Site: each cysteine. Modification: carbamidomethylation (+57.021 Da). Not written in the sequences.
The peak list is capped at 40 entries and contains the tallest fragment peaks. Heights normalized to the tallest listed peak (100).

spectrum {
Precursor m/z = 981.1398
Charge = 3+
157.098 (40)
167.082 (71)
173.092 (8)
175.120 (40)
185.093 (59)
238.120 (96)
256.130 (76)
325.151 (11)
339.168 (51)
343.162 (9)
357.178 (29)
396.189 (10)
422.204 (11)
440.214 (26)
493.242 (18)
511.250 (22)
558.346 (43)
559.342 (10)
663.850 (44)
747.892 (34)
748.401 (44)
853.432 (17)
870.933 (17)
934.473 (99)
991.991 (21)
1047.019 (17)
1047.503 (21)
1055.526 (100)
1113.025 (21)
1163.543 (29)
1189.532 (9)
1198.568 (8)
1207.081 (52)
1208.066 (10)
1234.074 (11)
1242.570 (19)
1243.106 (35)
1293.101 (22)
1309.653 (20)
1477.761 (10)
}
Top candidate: PSATTASTN(+0.98)GANGASASPAPGNLSANDNIRR, moderate, 65%; PSATTASTNGAN(+0.98)GASASPAPGNLSANDNIRR, very weak, 25%
The fragments leave the site open.
Taxon: Neurospora crassa
Precursor neutral mass: 2940.398 Da
Peak assignments, assuming the first:
- y22^2+, 1055.53
- y19^2+, 934.47
- b3-H2O, 238.12
- b3, 256.13
- b2-H2O, 167.08
- b2, 185.09
- y25^2+, 1207.08
- b4-H2O, 339.17
- y12^2+, 663.85
- y4, 558.35
- a2, 157.10
- y1, 175.12
- y14^2+, 747.89
- b4, 357.18
- y24^2+, 1163.54
- b5-H2O, 440.21
- y27^2+, 1293.10
- b6-H2O, 511.25
- y23^2+, 1113.03
- y12-NH3, 1309.65
- y22-NH3^2+, 1047.02
- y26-NH3^2+, 1234.07
- y14-NH3, 1477.76
- int(DNI), 343.16
- y25-NH3^2+, 1198.57
- int(AT), 173.09

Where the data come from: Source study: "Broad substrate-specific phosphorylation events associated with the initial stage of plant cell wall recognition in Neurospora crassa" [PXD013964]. The sample is from Neurospora crassa. Experimental condition: strain: FGSC 2489; genotype: wild type; medium: Vogel's salts, pre-grown on 2% sucrose; treatment: cellobiose; dose: 0.5%; time: 2 minute. Digest: trypsin. The mass spectrometer used for acquisition was Q Exactive.